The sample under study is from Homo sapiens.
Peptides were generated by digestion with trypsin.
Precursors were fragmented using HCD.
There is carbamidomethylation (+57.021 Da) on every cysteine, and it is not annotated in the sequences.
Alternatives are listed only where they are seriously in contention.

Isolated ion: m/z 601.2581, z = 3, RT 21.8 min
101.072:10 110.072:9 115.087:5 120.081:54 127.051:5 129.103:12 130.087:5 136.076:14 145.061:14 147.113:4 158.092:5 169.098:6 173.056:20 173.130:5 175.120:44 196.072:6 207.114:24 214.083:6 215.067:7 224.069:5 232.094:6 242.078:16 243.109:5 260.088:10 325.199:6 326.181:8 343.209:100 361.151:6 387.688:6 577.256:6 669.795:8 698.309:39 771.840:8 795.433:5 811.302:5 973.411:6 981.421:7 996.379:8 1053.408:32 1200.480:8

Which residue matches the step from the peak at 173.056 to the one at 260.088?
The match is serine (S): gap 87.032, residue mass 87.032.

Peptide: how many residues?
Its length is 16 residues.

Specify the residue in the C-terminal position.
Arginine, i.e. R.

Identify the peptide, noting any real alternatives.
N[+0.9840]GSFGGQYSECRDPAR
Confidence: 99%
Alternatives: none close

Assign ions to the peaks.
343.209: y3; 120.081: imm F; 175.120: y1; 698.309: y12++; 173.056: b2; 242.078: b3-H2O; 145.061: a2; 136.076: imm Y; 260.088: b3; 101.072: imm Q; 669.795: y11++; 326.181: y3-NH3; 771.840: y13++; 169.098: internal-PA; 387.688: y6++; 325.199: y3-H2O; 577.256: y9++; 973.411: y8-NH3; 232.094: a3; 243.109: internal-GGQ; 158.092: y1-NH3

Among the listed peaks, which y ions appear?
y1, y3, y6, y9, y11, y12 and y13.